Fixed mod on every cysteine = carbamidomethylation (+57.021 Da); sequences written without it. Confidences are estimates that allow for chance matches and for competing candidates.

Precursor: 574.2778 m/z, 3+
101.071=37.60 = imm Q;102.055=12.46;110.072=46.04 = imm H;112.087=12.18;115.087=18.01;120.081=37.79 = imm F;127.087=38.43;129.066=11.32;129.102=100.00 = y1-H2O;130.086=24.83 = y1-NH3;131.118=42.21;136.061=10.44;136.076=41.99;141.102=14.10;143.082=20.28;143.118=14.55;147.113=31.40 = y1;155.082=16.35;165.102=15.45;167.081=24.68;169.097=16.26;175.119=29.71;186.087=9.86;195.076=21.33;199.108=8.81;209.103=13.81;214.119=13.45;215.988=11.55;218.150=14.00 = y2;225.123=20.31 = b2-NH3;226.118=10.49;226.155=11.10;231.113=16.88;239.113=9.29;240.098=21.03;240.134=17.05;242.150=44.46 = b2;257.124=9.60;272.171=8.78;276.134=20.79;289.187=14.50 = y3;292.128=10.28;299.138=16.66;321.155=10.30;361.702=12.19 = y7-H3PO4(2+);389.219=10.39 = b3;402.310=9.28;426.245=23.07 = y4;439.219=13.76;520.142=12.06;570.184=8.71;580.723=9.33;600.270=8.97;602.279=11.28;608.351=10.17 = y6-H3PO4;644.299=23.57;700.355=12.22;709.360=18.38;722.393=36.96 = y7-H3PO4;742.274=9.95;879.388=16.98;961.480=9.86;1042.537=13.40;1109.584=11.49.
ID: LQFQQQQNS[Phospho]IHAAK
Chance of being right: 0.99
Modified residues: phosphorylation on S9
Chemical formula: C71H114N23O25P
Precursor mass error: +1.3 ppm
Source protein: Zinc finger CCCH domain-containing protein 14 (ZC3H14, Q6PJT7)
Position in protein: 232-245
Observed mass: 1719.812 Da
Order taken from the database: L1-Q2, Q4-I10

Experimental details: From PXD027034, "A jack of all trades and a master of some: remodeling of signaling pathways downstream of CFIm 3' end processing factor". Taxonomy: Homo sapiens. Experimental condition: material: cultured cells (cell line). MS instrument: Q Exactive HF.